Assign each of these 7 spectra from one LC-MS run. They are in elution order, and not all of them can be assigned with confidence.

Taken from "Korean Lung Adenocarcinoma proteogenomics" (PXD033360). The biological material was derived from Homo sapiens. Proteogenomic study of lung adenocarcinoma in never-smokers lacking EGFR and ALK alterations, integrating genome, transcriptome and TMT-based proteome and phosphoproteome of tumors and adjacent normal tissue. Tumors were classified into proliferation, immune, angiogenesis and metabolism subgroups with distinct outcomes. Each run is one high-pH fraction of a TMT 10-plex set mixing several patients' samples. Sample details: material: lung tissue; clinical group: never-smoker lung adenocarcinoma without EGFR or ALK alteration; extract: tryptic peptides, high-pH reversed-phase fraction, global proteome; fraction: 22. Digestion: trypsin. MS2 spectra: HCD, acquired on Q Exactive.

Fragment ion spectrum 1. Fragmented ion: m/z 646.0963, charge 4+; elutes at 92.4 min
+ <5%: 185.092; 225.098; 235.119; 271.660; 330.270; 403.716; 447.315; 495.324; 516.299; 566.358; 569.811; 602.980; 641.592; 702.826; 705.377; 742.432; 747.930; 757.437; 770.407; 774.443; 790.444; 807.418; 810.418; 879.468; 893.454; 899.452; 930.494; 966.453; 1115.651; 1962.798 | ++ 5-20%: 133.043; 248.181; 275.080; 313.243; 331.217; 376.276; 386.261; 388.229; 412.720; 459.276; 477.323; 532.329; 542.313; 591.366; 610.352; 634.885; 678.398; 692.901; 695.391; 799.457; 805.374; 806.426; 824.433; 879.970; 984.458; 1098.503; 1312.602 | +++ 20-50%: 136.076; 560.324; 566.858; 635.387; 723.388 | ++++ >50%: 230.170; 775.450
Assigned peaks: no ion series assigned
Best candidate: no peptide assigned

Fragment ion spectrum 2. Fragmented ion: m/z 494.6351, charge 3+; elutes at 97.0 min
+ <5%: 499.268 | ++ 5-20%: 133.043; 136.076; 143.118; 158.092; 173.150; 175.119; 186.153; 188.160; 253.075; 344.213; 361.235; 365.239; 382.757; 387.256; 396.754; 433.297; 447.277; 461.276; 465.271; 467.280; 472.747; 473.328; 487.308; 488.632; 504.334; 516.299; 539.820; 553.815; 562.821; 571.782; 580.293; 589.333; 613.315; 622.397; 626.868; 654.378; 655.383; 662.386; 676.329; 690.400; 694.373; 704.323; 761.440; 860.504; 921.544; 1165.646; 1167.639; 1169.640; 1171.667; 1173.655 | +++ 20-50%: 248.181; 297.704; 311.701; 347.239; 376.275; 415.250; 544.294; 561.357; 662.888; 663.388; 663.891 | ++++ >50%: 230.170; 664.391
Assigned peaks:
230.17,cleaved tag
376.28,y1
396.75,b5^2+
461.28,b6^2+
487.31,y2-17
488.63,prec-18^3+
504.33,y2
553.82,b8^2+
561.36,y3
690.40,y4
921.54,b6
Best candidate: [TMT6plex]-HLVRGEGQK[TMT6plex] (confidence 55%)

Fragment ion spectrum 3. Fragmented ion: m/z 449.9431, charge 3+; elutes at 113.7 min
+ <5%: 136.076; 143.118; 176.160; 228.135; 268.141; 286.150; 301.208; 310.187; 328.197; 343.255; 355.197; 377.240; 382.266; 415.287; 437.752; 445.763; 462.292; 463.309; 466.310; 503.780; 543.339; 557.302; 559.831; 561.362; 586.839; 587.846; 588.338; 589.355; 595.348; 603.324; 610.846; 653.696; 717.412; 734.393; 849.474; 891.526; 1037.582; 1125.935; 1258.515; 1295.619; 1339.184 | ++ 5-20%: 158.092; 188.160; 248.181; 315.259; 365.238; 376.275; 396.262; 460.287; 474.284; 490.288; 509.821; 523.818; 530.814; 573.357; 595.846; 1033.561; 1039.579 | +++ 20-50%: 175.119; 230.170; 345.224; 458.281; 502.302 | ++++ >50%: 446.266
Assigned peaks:
158.09,y1-17
175.12,y1
230.17,cleaved tag
328.20,y3-17
345.22,y3
377.24,b1
396.26,b3^2+
502.30,b5^2+
530.81,b6^2+
557.30,y5
Best candidate: [TMT6plex]-FGK[TMT6plex]PDGLR (confidence 60%)

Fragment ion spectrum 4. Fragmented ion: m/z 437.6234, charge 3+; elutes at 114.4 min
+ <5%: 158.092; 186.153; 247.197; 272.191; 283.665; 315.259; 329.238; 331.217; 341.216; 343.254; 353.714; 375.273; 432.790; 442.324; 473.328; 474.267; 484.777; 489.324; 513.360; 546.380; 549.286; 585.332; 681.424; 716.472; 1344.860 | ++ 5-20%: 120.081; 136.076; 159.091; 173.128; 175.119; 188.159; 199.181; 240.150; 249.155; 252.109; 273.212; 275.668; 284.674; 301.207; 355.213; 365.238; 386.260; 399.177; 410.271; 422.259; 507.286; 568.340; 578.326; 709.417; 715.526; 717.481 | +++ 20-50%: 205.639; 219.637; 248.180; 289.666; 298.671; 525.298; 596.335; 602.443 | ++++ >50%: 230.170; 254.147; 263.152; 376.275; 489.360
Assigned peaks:
219.64,b2^2+
230.17,cleaved tag
254.15,b3-18^2+
263.15,b3^2+
273.21,a1
289.67,b4-18^2+
298.67,b4^2+
301.21,b1
355.21,b5^2+
376.28,y1
410.27,a2
489.36,y2
507.29,b3-18
525.30,b3
568.34,a4
578.33,b4-18
596.34,b4
602.44,y3
681.42,a5
709.42,b5
715.53,y4
Best candidate: [TMT6plex]-AHSALLLK[TMT6plex] (confidence 95%)
Monoisotopic mass: 1309.8488 Da
Mass error: -0.3 ppm
Bond coverage: 7 of 7
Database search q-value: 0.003

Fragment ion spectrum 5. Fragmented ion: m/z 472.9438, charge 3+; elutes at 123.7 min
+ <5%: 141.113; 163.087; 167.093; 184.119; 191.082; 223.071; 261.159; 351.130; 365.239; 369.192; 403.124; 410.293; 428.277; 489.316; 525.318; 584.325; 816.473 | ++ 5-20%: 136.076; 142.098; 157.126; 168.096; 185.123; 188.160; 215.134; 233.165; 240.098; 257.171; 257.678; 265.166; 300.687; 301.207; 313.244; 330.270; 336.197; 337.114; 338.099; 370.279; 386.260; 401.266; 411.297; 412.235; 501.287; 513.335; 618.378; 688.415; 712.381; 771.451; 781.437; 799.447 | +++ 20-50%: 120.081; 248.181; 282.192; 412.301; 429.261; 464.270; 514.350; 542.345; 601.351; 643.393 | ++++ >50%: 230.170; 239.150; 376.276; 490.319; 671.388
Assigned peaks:
230.17,cleaved tag
376.28,y1
490.32,y2
601.35,y3-17
618.38,y3
643.39,a4
671.39,b4
771.45,a5
781.44,b5-18
799.45,b5
Best candidate: [TMT6plex]-QIEAQQNK[TMT6plex] (confidence 50%)

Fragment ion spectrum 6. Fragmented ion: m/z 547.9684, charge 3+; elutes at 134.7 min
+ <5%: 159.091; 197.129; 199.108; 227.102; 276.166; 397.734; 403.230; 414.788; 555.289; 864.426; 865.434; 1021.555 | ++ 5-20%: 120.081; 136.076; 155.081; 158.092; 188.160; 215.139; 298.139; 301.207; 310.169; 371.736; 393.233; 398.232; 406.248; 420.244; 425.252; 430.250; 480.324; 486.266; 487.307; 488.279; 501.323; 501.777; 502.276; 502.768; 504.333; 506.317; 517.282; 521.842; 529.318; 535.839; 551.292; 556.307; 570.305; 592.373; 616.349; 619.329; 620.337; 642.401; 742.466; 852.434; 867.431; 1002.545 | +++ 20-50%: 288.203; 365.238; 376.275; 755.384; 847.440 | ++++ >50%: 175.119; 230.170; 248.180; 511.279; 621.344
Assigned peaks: no ion series assigned
Best candidate: no confident match

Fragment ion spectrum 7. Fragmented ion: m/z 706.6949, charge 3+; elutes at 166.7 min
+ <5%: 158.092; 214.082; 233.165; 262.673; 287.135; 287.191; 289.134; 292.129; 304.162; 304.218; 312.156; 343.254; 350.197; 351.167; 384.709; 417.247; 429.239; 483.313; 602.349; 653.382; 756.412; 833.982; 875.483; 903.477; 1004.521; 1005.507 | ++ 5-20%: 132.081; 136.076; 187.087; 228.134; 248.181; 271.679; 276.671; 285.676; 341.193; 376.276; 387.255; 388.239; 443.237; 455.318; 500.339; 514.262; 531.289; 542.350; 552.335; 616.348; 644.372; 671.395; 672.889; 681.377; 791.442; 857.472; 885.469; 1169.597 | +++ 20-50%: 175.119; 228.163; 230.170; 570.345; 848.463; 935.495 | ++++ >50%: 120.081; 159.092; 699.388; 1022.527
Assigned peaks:
120.08,imm F
158.09,y1-17
159.09,imm W
175.12,y1
228.13,int LN
230.17,cleaved tag
287.14,y2-17
287.19,b1
292.13,int SGF
304.16,y2
417.25,y3
483.31,b3-64
514.26,y4-17
531.29,y4
570.35,b4-64
644.37,y5
699.39,b5-64
791.44,y6
848.46,y7
885.47,b6-64
935.50,y8
1004.52,y9-18
1005.51,y9-17
1022.53,y9
1169.60,y10
Best candidate: [TMT6plex]-GM[Oxidation]LSEWFSSGFLNLER (confidence 90%)
Monoisotopic mass: 2117.0455 Da
Mass error: +8.2 ppm
Bond coverage: 11 of 15
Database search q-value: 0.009